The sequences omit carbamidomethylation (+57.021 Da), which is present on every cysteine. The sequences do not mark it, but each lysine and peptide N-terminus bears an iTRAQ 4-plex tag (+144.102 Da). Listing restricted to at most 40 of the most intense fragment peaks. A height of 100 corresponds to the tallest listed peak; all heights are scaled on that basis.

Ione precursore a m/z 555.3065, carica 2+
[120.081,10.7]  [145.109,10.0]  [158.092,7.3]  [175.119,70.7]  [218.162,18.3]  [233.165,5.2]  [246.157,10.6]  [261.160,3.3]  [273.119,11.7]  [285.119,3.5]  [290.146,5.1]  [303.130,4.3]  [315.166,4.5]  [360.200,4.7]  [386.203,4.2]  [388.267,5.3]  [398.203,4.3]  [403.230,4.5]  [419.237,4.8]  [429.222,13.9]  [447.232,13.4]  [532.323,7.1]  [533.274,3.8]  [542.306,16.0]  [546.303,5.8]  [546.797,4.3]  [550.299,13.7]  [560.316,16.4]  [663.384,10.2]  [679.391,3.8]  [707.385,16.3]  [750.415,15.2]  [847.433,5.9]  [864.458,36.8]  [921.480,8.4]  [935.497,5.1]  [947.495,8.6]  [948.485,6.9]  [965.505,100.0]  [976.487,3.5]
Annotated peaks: 175.119 [y_1]; 864.458 [y_7]; 218.162 [a_1]; 560.316 [b_4]; 707.385 [b_5]; 542.306 [b_4-H2O]; 750.415 [y_6]; 429.222 [b_3-H2O]; 550.299 [y_4]; 447.232 [b_3]; 273.119 [y_2-NH3]; 120.081 [Imm-F]; 246.157 [b_1]; 663.384 [y_5]; 145.109 [intact tag]; 158.092 [y_1-NH3]; 532.323 [a_4]; 847.433 [y_7-NH3]; 546.303 [precursor-H2O^2]; 233.165 [internal LF-CO]; 290.146 [y_2]; 935.497 [b_7]; 419.237 [a_3]; 360.200 [b_2]; 403.230 [y_3]; 315.166 [internal NSL]; 546.797 [precursor-NH3^2]; 386.203 [y_3-NH3]; 679.391 [a_5]; 533.274 [y_4-NH3]; 261.160 [internal LF]
Shortlist:
1. TNSLFIDR (confidence 99%)
Modifications: only the fixed ones | Calculated monoisotopic mass: 1108.5999 Da | Precursor error: -1.3 ppm | Cleavages seen: 7 of 7 | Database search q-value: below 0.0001 | Measured neutral mass: 1108.598 Da | Residues whose order the peaks leave open: none

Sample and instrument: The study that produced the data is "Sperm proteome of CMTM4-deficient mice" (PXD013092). Organism(s): Mus musculus. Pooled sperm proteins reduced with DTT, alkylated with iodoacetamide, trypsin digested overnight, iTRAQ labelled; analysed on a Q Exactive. Experimental condition: material: sperm; itraq mix: Cmtm4 knockout and wild type. Proteins were proteolysed with trypsin. MS instrument: Q Exactive.